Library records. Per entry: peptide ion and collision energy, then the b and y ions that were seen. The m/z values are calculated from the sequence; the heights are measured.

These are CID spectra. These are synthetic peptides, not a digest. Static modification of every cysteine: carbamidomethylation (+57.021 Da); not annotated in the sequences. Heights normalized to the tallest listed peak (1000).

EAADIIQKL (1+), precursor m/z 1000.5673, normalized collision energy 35
387.151 / 186 <b4>
388.255 / 334 <y3>
500.235 / 824 <b5>
501.340 / 517 <y4>
613.319 / 897 <b6>
614.424 / 860 <y5>
729.451 / 246 <y6>
741.378 / 1000 <b7>
800.488 / 226 <y7>
869.473 / 517 <b8>
871.525 / 214 <y8>

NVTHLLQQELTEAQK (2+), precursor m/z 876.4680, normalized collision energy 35
275.171 / 12 <y2>
315.166 / 6 <b3>
346.208 / 128 <y3>
409.716 / 2 <y7++>
452.225 / 105 <b4>
467.759 / 11 <b8++>
475.251 / 92 <y4>
532.280 / 43 <b9++>
537.775 / 108 <y9++>
565.309 / 348 <b5>
576.299 / 196 <y5>
588.822 / 24 <b10++>
639.346 / 22 <b11++>
678.393 / 307 <b6>
689.383 / 161 <y6>
703.867 / 20 <b12++>
719.388 / 413 <y12++>
739.386 / 43 <b13++>
769.912 / 669 <y13++>
803.415 / 46 <b14++>
806.452 / 221 <b7>
818.425 / 204 <y7>
819.446 / 68 <y14++>
934.510 / 143 <b8>
946.484 / 282 <y8>
1063.553 / 214 <b9>
1074.543 / 464 <y9>
1176.637 / 299 <b10>
1187.627 / 1000 <y10>
1277.685 / 114 <b11>
1300.711 / 513 <y11>
1406.727 / 182 <b12>
1437.770 / 173 <y12>
1477.765 / 172 <b13>
1538.817 / 84 <y13>
1605.823 / 75 <b14>

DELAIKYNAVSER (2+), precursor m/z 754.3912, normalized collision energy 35
245.077 / 142 <b2>
304.162 / 8 <y2>
338.175 / 3 <y6++>
358.161 / 311 <b3>
391.194 / 84 <y3>
417.224 / 1 <b7++>
419.706 / 1 <y7++>
429.198 / 426 <b4>
474.245 / 1 <b8++>
483.754 / 100 <y8++>
490.262 / 53 <y4>
509.764 / 1 <b9++>
540.296 / 109 <y9++>
542.282 / 101 <b5>
559.298 / 6 <b10++>
561.299 / 80 <y5>
575.814 / 183 <y10++>
632.356 / 512 <y11++>
667.335 / 1 <b12++>
670.377 / 9 <b6>
675.342 / 258 <y6>
696.878 / 388 <y12++>
833.440 / 80 <b7>
838.405 / 1000 <y7>
947.483 / 23 <b8>
966.500 / 877 <y8>
1018.520 / 12 <b9>
1079.584 / 349 <y9>
1117.589 / 24 <b10>
1150.621 / 126 <y10>
1204.621 / 5 <b11>
1263.706 / 16 <y11>
1333.663 / 23 <b12>

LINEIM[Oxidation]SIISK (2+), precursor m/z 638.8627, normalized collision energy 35
227.175 / 130 <b2>
234.145 / 144 <y2>
341.218 / 67 <b3>
347.229 / 216 <y3>
404.236 / 3 <y7++>
460.313 / 52 <y4>
468.757 / 5 <y8++>
470.261 / 164 <b4>
525.779 / 444 <y9++>
547.345 / 205 <y5>
582.321 / 69 <y10++>
583.345 / 134 <b5>
694.380 / 372 <y6>
730.380 / 93 <b6>
807.464 / 323 <y7>
817.412 / 48 <b7>
930.496 / 128 <b8>
936.507 / 175 <y8>
1043.581 / 161 <b9>
1050.550 / 1000 <y9>
1130.613 / 34 <b10>
1163.634 / 10 <y10>

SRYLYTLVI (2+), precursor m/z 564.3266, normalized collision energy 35
231.170 / 46 <y2>
244.140 / 2 <b2>
342.179 / 1 <b5++>
344.254 / 8 <y3>
392.703 / 2 <b6++>
407.204 / 4 <b3>
445.302 / 22 <y4>
449.245 / 135 <b7++>
498.779 / 1000 <b8++>
520.288 / 26 <b4>
608.365 / 10 <y5>
683.351 / 38 <b5>
721.449 / 3 <y6>
784.399 / 22 <b6>
884.513 / 11 <y7>
897.483 / 152 <b7>
996.551 / 80 <b8>

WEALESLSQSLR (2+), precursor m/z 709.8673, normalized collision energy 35
288.203 / 130 <y2>
316.129 / 354 <b2>
352.208 / 39 <y6++>
375.235 / 309 <y3>
387.166 / 389 <b3>
460.246 / 12 <y8++>
500.250 / 207 <b4>
503.294 / 284 <y4>
552.306 / 54 <y10++>
590.326 / 947 <y5>
616.828 / 19 <y11++>
629.293 / 302 <b5>
703.410 / 353 <y6>
716.325 / 14 <b6>
790.442 / 1000 <y7>
829.409 / 259 <b7>
916.441 / 51 <b8>
919.484 / 882 <y8>
1032.568 / 365 <y9>
1044.500 / 130 <b9>
1103.605 / 866 <y10>
1131.532 / 52 <b10>
1232.648 / 33 <y11>
1244.616 / 60 <b11>

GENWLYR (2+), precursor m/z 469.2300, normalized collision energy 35
175.119 / 154 <y1>
187.071 / 277 <b2>
301.114 / 213 <b3>
319.176 / 8 <y4++>
338.182 / 837 <y2>
376.198 / 696 <y5++>
440.719 / 56 <y6++>
451.266 / 896 <y3>
487.194 / 275 <b4>
600.278 / 444 <b5>
637.346 / 513 <y4>
751.389 / 1000 <y5>
763.341 / 198 <b6>
880.431 / 1 <y6>

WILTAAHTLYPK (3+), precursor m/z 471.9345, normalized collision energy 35
147.113 / 1 <y1>
204.118 / 1 <y3++>
244.166 / 14 <y2>
300.171 / 100 <b2>
311.184 / 1 <y5++>
379.713 / 25 <y6++>
397.221 / 11 <b7++>
407.229 / 13 <y3>
413.255 / 12 <b3>
415.232 / 24 <y7++>
447.745 / 1 <b8++>
450.751 / 44 <y8++>
501.274 / 87 <y9++>
504.287 / 1 <b9++>
514.302 / 1 <b4>
520.313 / 7 <y4>
557.816 / 1000 <y10++>
585.340 / 2 <b5>
585.819 / 2 <b10++>
614.358 / 167 <y11++>
621.361 / 26 <y5>
634.345 / 5 <b11++>
656.377 / 1 <b6>
758.420 / 9 <y6>
793.436 / 1 <b7>
829.457 / 4 <y7>
894.483 / 1 <b8>
900.494 / 6 <y8>
1001.541 / 9 <y9>
1007.567 / 1 <b9>
1114.625 / 1 <y10>
1170.631 / 1 <b10>

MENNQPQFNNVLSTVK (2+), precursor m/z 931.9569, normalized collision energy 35
261.090 / 2 <b2>
347.229 / 15 <y3>
375.133 / 12 <b3>
434.261 / 63 <y4>
489.176 / 34 <b4>
511.287 / 1 <y9++>
547.345 / 52 <y5>
575.317 / 1 <y10++>
617.235 / 230 <b5>
623.843 / 18 <y11++>
646.413 / 14 <y6>
687.872 / 12 <y12++>
714.288 / 5 <b6>
744.894 / 10 <y13++>
760.456 / 37 <y7>
801.915 / 58 <y14++>
842.346 / 20 <b7>
866.437 / 6 <y15++>
874.499 / 74 <y8>
989.415 / 22 <b8>
1021.568 / 70 <y9>
1103.458 / 12 <b9>
1149.626 / 21 <y10>
1217.500 / 9 <b10>
1246.679 / 1000 <y11>
1316.569 / 34 <b11>
1374.738 / 37 <y12>
1429.653 / 35 <b12>
1488.781 / 17 <y13>
1516.685 / 14 <b13>
1602.823 / 1 <y14>
1617.733 / 4 <b14>
1716.801 / 12 <b15>
1731.866 / 1 <y15>

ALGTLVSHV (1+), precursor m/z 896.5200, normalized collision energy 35
255.145 / 42 <y2>
342.177 / 371 <y3>
343.198 / 16 <b4>
441.246 / 195 <y4>
456.282 / 44 <b5>
554.330 / 82 <y5>
555.350 / 81 <b6>
642.382 / 90 <b7>
655.377 / 65 <y6>
712.399 / 311 <y7>
779.441 / 1000 <b8>
825.483 / 28 <y8>

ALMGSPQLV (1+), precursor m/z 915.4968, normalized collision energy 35
316.169 / 2 <b3>
359.229 / 7 <y3>
373.190 / 5 <b4>
456.282 / 1000 <y4>
460.222 / 33 <b5>
543.314 / 69 <y5>
557.275 / 18 <b6>
600.335 / 76 <y6>
685.334 / 158 <b7>
731.376 / 288 <y7>
798.418 / 878 <b8>
844.460 / 11 <y8>

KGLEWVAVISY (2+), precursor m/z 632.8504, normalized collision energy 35
182.081 / 50 <y1>
186.124 / 1 <b2>
269.113 / 600 <y2>
299.208 / 4 <b3>
357.203 / 3 <b6++>
382.197 / 257 <y3>
392.721 / 4 <b7++>
428.250 / 57 <b4>
442.255 / 75 <b8++>
481.266 / 37 <y4>
498.797 / 309 <b9++>
542.313 / 742 <b10++>
552.303 / 77 <y5>
614.330 / 173 <b5>
651.371 / 24 <y6>
713.398 / 109 <b6>
784.435 / 100 <b7>
837.451 / 36 <y7>
883.504 / 697 <b8>
966.493 / 4 <y8>
996.588 / 1000 <b9>
1079.577 / 1 <y9>
1083.620 / 200 <b10>
1136.599 / 1 <y10>

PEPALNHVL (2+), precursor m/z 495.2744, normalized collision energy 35
227.103 / 411 <b2>
231.170 / 17 <y2>
241.640 / 1 <y4++>
298.182 / 1 <y5++>
324.155 / 7 <b3>
333.700 / 2 <y6++>
368.229 / 62 <y3>
380.193 / 266 <b7++>
382.227 / 305 <y7++>
395.193 / 16 <b4>
429.727 / 569 <b8++>
446.748 / 8 <y8++>
482.272 / 40 <y4>
508.277 / 28 <b5>
595.356 / 30 <y5>
622.320 / 48 <b6>
666.393 / 17 <y6>
759.378 / 61 <b7>
763.446 / 1000 <y7>
858.447 / 7 <b8>
892.489 / 9 <y8>